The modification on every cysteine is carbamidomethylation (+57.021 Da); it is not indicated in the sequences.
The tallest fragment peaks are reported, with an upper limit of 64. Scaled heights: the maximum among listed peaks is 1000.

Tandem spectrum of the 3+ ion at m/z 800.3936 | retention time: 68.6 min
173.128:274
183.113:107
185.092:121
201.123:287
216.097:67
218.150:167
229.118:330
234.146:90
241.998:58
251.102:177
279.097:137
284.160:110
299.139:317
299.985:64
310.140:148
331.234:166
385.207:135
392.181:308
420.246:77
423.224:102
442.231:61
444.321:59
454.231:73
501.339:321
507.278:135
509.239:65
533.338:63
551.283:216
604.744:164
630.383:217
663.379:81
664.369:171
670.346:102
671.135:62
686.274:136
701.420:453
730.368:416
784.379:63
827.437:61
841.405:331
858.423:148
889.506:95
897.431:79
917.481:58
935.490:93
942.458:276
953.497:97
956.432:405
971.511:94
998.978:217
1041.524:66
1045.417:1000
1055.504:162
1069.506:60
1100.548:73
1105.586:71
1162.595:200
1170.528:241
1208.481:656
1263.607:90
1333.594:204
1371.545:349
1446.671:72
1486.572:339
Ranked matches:
1. SLTTPPDIQIYDVDGNYSSVSK (confidence 0.99)
Molecular formula: C105H163N25O39
Monoisotopic mass: 2398.1540 Da
Error: +2.1 ppm
Backbone bonds with an ion: 13 of 21
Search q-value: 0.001
Organism: Segatella baroniae
Stretches of unproven order: S1-L2, P5-Q9, S19-V20, S21-K22
Marked peaks:
173.128:274 [a2]
183.113:107 [b2-H2O]
185.092:121 [n/a]
201.123:287 [b2]
216.097:67 [n/a]
218.150:167 [n/a]
229.118:330 [n/a]
234.146:90 [y2]
241.998:58 [n/a]
251.102:177 [n/a]
279.097:137 [n/a]
284.160:110 [b3-H2O]
299.139:317 [n/a]
299.985:64 [n/a]
310.140:148 [internal-PPD]
331.234:166 [n/a]
385.207:135 [b4-H2O]
392.181:308 [internal-IYD]
420.246:77 [y4]
423.224:102 [internal-PPDI]
442.231:61 [n/a]
444.321:59 [n/a]
454.231:73 [internal-PDIQ]
501.339:321 [n/a]
507.278:135 [y5]
509.239:65 [n/a]
533.338:63 [n/a]
551.283:216 [internal-PPDIQ]
604.744:164 [n/a]
630.383:217 [n/a]
663.379:81 [n/a]
664.369:171 [internal-PPDIQI]
670.346:102 [y6]
671.135:62 [n/a]
686.274:136 [n/a]
701.420:453 [n/a]
730.368:416 [n/a]
784.379:63 [y7]
827.437:61 [n/a]
841.405:331 [y8]
858.423:148 [n/a]
889.506:95 [n/a]
897.431:79 [n/a]
917.481:58 [n/a]
935.490:93 [b9-H2O]
942.458:276 [n/a]
953.497:97 [b9]
956.432:405 [y9]
971.511:94 [n/a]
998.978:217 [y18++]
1041.524:66 [n/a]
1045.417:1000 [n/a]
1055.504:162 [y10]
1069.506:60 [n/a]
1100.548:73 [n/a]
1105.586:71 [n/a]
1162.595:200 [n/a]
1170.528:241 [y11]
1208.481:656 [n/a]
1263.607:90 [n/a]
1333.594:204 [y12]
1371.545:349 [n/a]
1446.671:72 [y13]
1486.572:339 [n/a]

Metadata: Species of origin: Segatella baroniae B14. Enzyme used for proteolysis: trypsin. Instrument: Q Exactive HF; fragmentation: HCD.